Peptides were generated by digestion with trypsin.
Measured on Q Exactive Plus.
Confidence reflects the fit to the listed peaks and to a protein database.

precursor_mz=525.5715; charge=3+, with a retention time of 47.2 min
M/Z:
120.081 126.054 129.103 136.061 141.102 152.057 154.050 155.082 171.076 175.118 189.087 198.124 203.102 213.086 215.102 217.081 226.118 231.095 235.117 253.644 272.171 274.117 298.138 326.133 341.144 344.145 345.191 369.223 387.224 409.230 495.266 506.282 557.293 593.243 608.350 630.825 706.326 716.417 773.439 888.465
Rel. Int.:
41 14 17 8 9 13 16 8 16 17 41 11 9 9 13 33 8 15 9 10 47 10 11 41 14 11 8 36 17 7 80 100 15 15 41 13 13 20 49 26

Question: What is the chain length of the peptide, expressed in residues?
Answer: It has 14 residues.

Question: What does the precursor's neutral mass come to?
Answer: Taking the proton mass 1.00728 off the m/z and then multiplying by 3 gives 1573.693 Da.

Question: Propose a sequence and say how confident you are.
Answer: SEFGS[Phospho]VDGPLPHPR (confidence 99%)

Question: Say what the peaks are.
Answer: 120.08 imm F; 155.08 internal-GP; 175.12 y1; 189.09 a2; 215.10 internal-VD; 217.08 b2; 235.12 internal-PH; 253.64 y4^2; 272.17 y2; 387.22 y7^2; 409.23 y3; 506.28 y4; 557.29 y11-H3PO4^2; 630.83 y12-H3PO4^2; 716.42 y6; 773.44 y7; 888.47 y8